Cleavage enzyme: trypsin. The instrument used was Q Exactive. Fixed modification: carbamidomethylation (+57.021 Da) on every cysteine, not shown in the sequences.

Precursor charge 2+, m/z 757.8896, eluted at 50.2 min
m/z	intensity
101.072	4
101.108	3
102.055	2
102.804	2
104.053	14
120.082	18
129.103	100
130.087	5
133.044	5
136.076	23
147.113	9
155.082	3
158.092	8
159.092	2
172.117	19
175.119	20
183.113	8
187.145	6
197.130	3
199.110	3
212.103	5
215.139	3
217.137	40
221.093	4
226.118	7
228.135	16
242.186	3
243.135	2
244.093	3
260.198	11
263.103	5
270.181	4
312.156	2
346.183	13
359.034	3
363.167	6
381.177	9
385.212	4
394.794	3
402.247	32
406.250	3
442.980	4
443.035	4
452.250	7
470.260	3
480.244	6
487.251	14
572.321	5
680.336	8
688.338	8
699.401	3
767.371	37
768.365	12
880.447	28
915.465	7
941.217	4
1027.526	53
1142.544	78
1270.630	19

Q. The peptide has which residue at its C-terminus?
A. Residue: arginine (R).

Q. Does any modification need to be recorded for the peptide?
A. No.

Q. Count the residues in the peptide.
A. It has 12 residues.

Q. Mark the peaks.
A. 175.119 y1 +R, 402.247 y3 +NI, 680.336 y5 +YD, 767.371 y6 +S, 880.447 y7 +I, 1027.526 y8 +F, 1142.544 y9 +D, 1270.630 y10 +K, 158.092 y1-NH3, 217.137 a2, 228.135 internal-NI, 242.186 internal-IK, 263.103 internal-DF, 101.108 K immonium, 104.053 M immonium, 120.082 F immonium, 136.076 Y immonium

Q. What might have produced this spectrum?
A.
  MIKDFISYDNIR - almost certain, 99%

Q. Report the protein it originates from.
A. Phosphoribosyl transferase domain protein (TPHV1_270013, A0A0B7GZG7, Treponema phagedenis), residues 1 to 12; it is shared, with other genes numbering 1.

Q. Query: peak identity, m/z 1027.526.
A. The m/z 1027.526 peak is y8, meaning the last 8 residues (FISYDNIR), charge 1+.

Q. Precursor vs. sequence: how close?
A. With a calculated m/z of 757.8872, the error comes to +3.1 ppm.